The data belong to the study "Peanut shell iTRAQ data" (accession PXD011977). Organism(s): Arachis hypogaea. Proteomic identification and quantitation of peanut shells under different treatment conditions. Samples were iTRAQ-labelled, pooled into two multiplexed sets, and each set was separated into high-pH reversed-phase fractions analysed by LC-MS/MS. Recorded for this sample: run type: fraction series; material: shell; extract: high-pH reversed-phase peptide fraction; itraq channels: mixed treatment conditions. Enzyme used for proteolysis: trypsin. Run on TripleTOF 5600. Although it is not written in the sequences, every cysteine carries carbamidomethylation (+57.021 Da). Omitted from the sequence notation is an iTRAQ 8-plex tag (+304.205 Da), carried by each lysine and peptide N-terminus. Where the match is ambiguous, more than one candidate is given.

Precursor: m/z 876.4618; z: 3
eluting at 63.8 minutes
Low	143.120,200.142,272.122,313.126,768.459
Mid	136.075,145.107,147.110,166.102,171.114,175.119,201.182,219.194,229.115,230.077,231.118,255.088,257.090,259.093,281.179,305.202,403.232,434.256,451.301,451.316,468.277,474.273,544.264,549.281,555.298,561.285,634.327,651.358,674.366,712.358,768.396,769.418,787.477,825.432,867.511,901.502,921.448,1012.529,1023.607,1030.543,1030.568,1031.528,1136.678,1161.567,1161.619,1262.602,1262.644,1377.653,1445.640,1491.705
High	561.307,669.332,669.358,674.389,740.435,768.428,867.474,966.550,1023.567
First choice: YSNVVVGLNDTMENLLSALDR
How sure: 0.99
Lower-ranked matches: none in contention
Modifications: only the fixed ones; Elemental formula: C106[13C]7H187N30[15N]O38S; Precursor mass error: +2.1 ppm; Share of listed intensity explained: 48%; Bonds covered: 18 of 20; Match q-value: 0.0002; Precursor neutral mass: 2626.364 Da
Fragment matches:
Imm-Y 136.075
GL internal 171.114
y1+ 175.119
ND internal 230.077
y3+ 403.232
b1+ 468.277
y4+ 474.273
y5-NH3+ 544.264
b2+ 555.298
y5+ 561.307
b3+ 669.358
y6+ 674.389
b4+ 768.428
y7+ 787.477
b5+ 867.474
y8+ 901.502
b6+ 966.550
y9-H2O+ 1012.529
b7+ 1023.567
y9+ 1030.543
b8+ 1136.678
y11+ 1262.644
y12+ 1377.653
y13+ 1491.705